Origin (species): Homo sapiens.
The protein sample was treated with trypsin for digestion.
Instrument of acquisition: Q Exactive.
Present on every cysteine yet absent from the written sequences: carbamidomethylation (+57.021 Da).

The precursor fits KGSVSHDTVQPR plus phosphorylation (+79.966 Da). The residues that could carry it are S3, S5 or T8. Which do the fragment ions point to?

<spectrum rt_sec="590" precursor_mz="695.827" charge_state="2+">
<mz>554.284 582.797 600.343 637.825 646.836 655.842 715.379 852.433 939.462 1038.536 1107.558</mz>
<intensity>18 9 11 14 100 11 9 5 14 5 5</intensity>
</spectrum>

Ion evidence (y8 at 939.462 and y9 at 1038.536) fits S3, not S5. y5 at 600.343, y6 at 715.379 and y8 at 939.462 will fit S3 but will not fit T8. Answer: S3 (KGS(+79.97)VSHDTVQPR).

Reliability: 99%
Annotated peaks: 646.836: precursor-H3PO4 2+, 554.284: y10-H3PO4 2+, 939.462: y8, 600.343: y5, 582.797: y11-H3PO4 2+, 715.379: y6, 1107.558: y10-H3PO4, 852.433: y7, 1038.536: y9